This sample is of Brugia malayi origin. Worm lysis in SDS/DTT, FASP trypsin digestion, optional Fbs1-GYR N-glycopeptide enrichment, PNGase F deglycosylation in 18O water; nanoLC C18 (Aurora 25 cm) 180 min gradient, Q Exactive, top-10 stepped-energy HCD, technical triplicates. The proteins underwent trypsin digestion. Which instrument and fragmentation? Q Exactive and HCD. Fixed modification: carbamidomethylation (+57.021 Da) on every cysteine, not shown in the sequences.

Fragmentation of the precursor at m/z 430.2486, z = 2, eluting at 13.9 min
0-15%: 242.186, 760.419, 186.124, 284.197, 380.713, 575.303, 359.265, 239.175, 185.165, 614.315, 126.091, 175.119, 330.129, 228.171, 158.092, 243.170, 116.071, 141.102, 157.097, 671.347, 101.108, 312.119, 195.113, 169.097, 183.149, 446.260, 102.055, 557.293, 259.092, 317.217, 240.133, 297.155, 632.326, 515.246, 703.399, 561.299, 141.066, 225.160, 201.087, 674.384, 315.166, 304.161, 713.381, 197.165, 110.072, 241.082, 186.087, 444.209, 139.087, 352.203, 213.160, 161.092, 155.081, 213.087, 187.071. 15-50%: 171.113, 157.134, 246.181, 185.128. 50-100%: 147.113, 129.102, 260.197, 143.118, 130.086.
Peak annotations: 147.11 y1, 129.10 a2, 143.12 internal AV-28, 130.09 y1-17, 171.11 internal AV, 246.18 y2, 760.42 y7, 186.12 internal GK, 380.71 y7^2, 575.30 y5, 614.32 b6, 330.13 internal EEA, 228.17 y2-18, 157.10 b2, 101.11 immonium K, 312.12 internal EEA-18, 446.26 y4, 102.06 immonium E, 557.29 y5-18, 259.09 internal EE, 317.22 y3, 297.16 internal GKE-18, 703.40 y6, 201.09 internal EA, 315.17 internal GKE, 713.38 b7, 241.08 internal EE-18, 444.21 internal GKEE, 139.09 b2-18, 352.20 y6^2
Putative peptide: VGKEEAVK - 99%
Molecular formula: C37H66N10O13
Theoretical neutral mass: 858.4811 Da
Precursor error: +1.8 ppm
Intensity explained: 69%
From protein: 60S ribosomal protein L11, putative (Bm13718, A0A0J9Y7T7)
Neutral mass: 858.483 Da
Stretches of unproven order: none